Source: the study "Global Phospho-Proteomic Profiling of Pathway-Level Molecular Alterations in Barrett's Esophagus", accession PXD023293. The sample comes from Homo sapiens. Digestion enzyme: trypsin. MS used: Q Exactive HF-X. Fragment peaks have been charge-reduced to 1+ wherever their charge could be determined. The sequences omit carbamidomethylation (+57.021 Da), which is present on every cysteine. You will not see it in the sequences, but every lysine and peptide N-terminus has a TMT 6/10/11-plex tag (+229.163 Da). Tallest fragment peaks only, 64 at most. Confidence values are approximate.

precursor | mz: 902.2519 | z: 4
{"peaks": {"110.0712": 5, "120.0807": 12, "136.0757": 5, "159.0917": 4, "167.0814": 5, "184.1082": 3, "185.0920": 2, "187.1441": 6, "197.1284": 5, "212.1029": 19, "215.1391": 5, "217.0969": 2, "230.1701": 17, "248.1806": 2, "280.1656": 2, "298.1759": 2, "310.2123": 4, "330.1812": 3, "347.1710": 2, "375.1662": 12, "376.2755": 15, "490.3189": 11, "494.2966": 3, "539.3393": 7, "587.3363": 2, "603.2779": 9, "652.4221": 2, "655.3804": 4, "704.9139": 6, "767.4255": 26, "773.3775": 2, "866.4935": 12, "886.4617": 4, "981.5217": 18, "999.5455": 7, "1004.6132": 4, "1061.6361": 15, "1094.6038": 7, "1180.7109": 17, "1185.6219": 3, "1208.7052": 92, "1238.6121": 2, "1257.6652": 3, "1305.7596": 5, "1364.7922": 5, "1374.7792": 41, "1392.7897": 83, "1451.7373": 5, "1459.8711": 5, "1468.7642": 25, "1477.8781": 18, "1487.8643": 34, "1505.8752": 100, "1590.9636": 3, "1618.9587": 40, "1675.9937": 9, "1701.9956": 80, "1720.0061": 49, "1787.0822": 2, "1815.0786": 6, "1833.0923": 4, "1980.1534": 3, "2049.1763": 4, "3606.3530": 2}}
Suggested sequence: KSQTTGFPSLITIFSAPNYLDVYNNK
ID confidence: 99%
Lower-ranked matches: n/a
Modifications: only the fixed ones | Chemical formula: C158[13C]12H264N35[15N]3O47 | Explained intensity: 91% | Bond coverage: 18 of 25 | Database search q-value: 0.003
Explained peaks:
m/z 120.0807: imm F
m/z 136.0757: imm Y
m/z 167.0814: int. PS-H2O
m/z 184.1082: int. PN-CO
m/z 185.0920: int. PS
m/z 187.1441: int. IT-CO
m/z 197.1284: int. IT-H2O
m/z 212.1029: int. PN
m/z 215.1391: int. IT
m/z 230.1701: whole tag
m/z 280.1656: int. PSL-H2O
m/z 298.1759: int. PSL
m/z 375.1662: int. PNY
m/z 376.2755: y1
m/z 490.3189: y2
m/z 494.2966: b5-NH3²⁺
m/z 587.3363: y3-NH3
m/z 603.2779: int. PNYLD
m/z 767.4255: y4
m/z 866.4935: y5
m/z 981.5217: y6
m/z 1004.6132: b5
m/z 1061.6361: b6
m/z 1094.6038: y7
m/z 1180.7109: a7
m/z 1208.7052: b7
m/z 1257.6652: y8
m/z 1305.7596: b8
m/z 1364.7922: a9
m/z 1374.7792: b9-H2O
m/z 1392.7897: b9
m/z 1451.7373: y10-NH3
m/z 1468.7642: y10
m/z 1477.8781: a10
m/z 1487.8643: b10-H2O
m/z 1505.8752: b10
m/z 1590.9636: a11
m/z 1618.9587: b11
m/z 1701.9956: b12-H2O
m/z 1720.0061: b12
m/z 1815.0786: b13-H2O
m/z 1833.0923: b13
m/z 1980.1534: b14
m/z 2049.1763: b15-H2O